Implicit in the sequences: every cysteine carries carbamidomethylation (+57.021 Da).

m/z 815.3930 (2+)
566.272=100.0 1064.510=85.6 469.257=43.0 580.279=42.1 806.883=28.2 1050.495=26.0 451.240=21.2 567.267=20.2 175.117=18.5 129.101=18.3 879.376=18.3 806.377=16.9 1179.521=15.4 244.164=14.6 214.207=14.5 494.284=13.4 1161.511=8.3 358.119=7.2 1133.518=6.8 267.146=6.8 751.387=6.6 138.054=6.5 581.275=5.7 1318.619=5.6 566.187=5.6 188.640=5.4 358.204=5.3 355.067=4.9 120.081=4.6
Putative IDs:
* FFRN[Deamidated]GKPSDYNAGR [probable, 90%]
Molecular formula: C72H104N22O22
Mass error: +1.2 ppm
Source protein: Protein disulfide-isomerase (DPMN_032325, A0A9D4M3R1)
Location: 104-117
Protein's organism: Dreissena polymorpha
Neutral mass: 1628.771 Da
Stretches of unproven order: F1-R3, G5-K6, P7-D9, Y10-G13
Interpreted peaks:
ion	m/z
imm. F	120.081
y1	175.117
a2	267.146
b3	451.240
b4	566.272
y5	580.279
y11-H2O++	581.275
b6	751.387
p-H2O++	806.377
p-NH3++	806.883
y8	879.376
b9	1050.495
y10	1064.510
y11-H2O	1161.511
y11	1179.521
y12-NH3	1318.619

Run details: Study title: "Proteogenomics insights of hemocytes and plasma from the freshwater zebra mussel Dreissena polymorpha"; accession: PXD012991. Source organism: Dreissena polymorpha. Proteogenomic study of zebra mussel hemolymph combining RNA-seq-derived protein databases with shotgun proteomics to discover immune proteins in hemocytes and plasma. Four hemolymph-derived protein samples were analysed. Enzymatic digestion was performed using trypsin. The spectra were recorded on Q Exactive.